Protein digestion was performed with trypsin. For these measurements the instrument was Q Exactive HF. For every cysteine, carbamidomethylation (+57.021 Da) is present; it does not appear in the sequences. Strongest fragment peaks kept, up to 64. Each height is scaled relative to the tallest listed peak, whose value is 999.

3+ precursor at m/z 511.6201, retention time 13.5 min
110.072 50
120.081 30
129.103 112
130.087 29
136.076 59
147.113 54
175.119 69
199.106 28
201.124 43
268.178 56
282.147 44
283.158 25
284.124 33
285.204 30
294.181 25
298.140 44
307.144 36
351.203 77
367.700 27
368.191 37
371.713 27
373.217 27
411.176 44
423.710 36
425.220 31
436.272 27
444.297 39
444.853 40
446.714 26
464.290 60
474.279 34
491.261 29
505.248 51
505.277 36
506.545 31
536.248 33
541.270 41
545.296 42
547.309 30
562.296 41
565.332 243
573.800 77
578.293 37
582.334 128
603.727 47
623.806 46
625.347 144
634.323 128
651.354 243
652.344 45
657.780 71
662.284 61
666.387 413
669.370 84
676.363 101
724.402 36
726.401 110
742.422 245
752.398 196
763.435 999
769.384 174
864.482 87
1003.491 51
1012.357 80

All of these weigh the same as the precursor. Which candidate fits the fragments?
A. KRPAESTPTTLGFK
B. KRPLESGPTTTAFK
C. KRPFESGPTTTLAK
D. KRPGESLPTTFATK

A: KRPAESTPTTLGFK. b and y ions matched: 11 for A, 3 for B, 2 for C and 2 for D.

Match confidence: confident, 99%
Assigned peaks: {"147.11": "y1", "294.18": "y2", "351.20": "y3", "464.29": "y4", "565.33": "y5", "666.39": "y6", "763.44": "y7", "864.48": "y8", "285.20": "b2", "582.33": "b5", "669.37": "b6", "129.10": "y1-H2O", "130.09": "y1-NH3", "373.22": "y7-H2O^2+", "268.18": "b2-NH3", "436.27": "b4-NH3", "283.16": "b5-NH3^2+", "651.35": "b6-H2O", "652.34": "b6-NH3", "752.40": "b7-H2O", "199.11": "internal-TP", "298.14": "internal-PAE", "120.08": "Imm-F"}